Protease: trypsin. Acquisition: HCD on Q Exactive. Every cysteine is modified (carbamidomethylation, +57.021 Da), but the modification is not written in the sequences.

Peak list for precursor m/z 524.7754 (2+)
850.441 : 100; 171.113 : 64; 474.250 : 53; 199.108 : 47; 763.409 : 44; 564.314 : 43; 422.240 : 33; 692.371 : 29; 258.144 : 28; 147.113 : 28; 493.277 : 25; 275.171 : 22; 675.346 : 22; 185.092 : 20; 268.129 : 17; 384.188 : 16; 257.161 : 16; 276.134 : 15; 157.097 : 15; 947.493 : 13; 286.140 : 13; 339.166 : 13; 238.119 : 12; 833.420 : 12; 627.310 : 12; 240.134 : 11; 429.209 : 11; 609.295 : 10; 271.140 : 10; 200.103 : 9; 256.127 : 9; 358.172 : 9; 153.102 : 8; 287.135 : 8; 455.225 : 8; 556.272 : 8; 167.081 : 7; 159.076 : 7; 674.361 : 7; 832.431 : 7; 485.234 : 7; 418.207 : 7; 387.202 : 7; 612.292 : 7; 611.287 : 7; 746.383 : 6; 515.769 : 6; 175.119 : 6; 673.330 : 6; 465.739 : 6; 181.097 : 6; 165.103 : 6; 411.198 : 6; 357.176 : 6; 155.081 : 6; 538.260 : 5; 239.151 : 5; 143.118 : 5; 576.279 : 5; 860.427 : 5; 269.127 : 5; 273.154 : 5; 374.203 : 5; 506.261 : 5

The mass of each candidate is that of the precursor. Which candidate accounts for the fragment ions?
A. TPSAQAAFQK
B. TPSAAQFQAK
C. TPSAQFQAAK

TPSAQAAFQK, candidate A.

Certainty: 99%
Identified fragments: y1 147.113, y2 275.171, y3 422.240, y4 493.277, y5 564.314, y6 692.371, y7 763.409, y8 850.441, y9 947.493, y9++ 474.250, b2 199.108, b3 286.140, b4 357.176, b5 485.234, b6 556.272, b7 627.310, y2-H2O 257.161, y6-NH3 675.346, y7-NH3 746.383, y8-H2O 832.431, y8-NH3 833.420, y9-NH3++ 465.739, b2-H2O 181.097, b3-H2O 268.129, b4-H2O 339.166, b6-H2O 538.260, b7-H2O 609.295, a2 171.113, a3 258.144, prec-H2O++ 515.769, internal-PS-CO 157.097, internal-SA 159.076, internal-PS-H2O 167.081, internal-PS 185.092, internal-AQ 200.103, internal-PSA-H2O 238.119, internal-PSA 256.127, internal-AQA 271.140, internal-FQ 276.134, internal-SAQ 287.135, internal-SAQA 358.172, internal-PSAQ 384.188, internal-QAAF 418.207, internal-PSAQA 455.225